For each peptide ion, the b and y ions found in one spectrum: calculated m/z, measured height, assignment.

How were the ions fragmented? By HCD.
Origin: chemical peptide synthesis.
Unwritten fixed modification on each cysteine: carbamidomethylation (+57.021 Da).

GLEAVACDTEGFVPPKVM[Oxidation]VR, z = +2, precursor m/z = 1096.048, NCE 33
842.492	999 <y(7)>
371.193	320 <b(4)>
300.155	140 <b(3)>
941.560	130 <y(8)>
1145.650	120 <y(10)>
171.113	110 <b(2)>
470.261	100 <b(5)>
1375.740	60 <y(12)>
175.119	50 <y(1)>
421.223	50 <y(3)>
520.291	50 <y(4)>
541.298	50 <b(6)>
745.439	50 <y(6)>
861.421	50 <y(15)²⁺>
1274.693	40 <y(11)>
1721.835	30 <y(15)>
701.329	20 <b(7)>
825.903	20 <y(14)²⁺>
910.955	20 <y(16)²⁺>
1250.536	20 <b(12)>
1490.767	20 <y(13)>
1650.798	20 <y(14)>
816.356	10 <b(8)>

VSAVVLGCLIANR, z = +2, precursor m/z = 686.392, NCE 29
803.419	999 <y(7)>
916.503	679 <y(8)>
1015.572	480 <y(9)>
357.213	270 <b(4)>
258.145	230 <b(3)>
456.282	160 <b(5)>
746.398	130 <y(6)>
187.108	110 <b(2)>
1185.677	100 <y(11)>
360.199	90 <y(3)>
569.366	90 <b(6)>
1114.640	90 <y(10)>
473.283	80 <y(4)>
586.367	70 <y(5)>

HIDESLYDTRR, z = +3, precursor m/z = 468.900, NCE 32
577.775	999 <y(9)²⁺>
634.318	859 <y(10)²⁺>
216.638	829 <y(3)²⁺>
520.262	529 <y(8)²⁺>
251.150	260 <b(2)>
175.119	230 <y(1)>
455.741	210 <y(7)²⁺>
432.268	120 <y(3)>
582.252	110 <b(5)>
355.683	50 <y(5)²⁺>
366.177	50 <b(3)>
495.220	50 <b(4)>
695.336	50 <b(6)>
973.426	50 <b(8)>
348.172	40 <b(6)²⁺>
547.295	40 <y(4)>
710.358	40 <y(5)>
274.151	30 <y(4)²⁺>
412.225	30 <y(6)²⁺>
615.791	20 <b(10)²⁺>